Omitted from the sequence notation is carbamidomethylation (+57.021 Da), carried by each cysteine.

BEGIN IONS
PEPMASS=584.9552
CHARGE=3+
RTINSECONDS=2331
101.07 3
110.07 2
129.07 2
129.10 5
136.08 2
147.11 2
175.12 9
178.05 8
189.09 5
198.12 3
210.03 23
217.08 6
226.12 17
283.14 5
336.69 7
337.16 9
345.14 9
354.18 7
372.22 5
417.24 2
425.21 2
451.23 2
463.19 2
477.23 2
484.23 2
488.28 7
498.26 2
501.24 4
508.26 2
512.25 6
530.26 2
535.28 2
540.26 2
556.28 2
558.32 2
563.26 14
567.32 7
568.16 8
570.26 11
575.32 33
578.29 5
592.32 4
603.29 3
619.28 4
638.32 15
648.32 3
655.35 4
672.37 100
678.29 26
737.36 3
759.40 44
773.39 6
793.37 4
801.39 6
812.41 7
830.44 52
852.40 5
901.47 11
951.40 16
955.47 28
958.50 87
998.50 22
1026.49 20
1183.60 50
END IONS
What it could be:
* SEQPQPQGAASPSALER, probability 0.99
Modifications: none; Formula: C72H117N23O28; Monoisotopic mass: 1751.8438 Da; Share of listed intensity explained: 65%; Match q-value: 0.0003; Taxon: Chlamydomonas reinhardtii; Observed mass: 1751.844 Da; Stretches of unproven order: S1-E2, P4-Q5, P6-Q7, L15-E16
Fragment annotation: immonium Q at 101.07; int. GA at 129.07; y1 at 175.12; a2 at 189.09; int. QP-CO at 198.12; b2 at 217.08; int. QP at 226.12; int. PQG at 283.14; y6^2 at 336.69; b3 at 345.14; int. QPQ at 354.18; y3 at 417.24; int. PQGAA at 425.21; y4 at 488.28; int. PQPQG at 508.26; int. PQGAAS at 512.25; b5 at 570.26; y5 at 575.32; y12^2 at 592.32; y6-NH3 at 655.35; y6 at 672.37; y7 at 759.40; y8-H2O at 812.41; y8 at 830.44; b8 at 852.40; y9 at 901.47; y10 at 958.50; y12 at 1183.60

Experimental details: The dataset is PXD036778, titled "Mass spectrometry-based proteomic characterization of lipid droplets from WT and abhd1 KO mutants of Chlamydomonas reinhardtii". In terms of species, the sample is from Chlamydomonas reinhardtii. Lipid droplets were isolated from nitrogen-starved Chlamydomonas reinhardtii wild type and two abhd1 insertional knockout mutants. Label-free proteomics compares the LD protein composition between the mutants and wild type, with three replicates each. Protease used: trypsin. The instrument in this experiment was Q Exactive HF.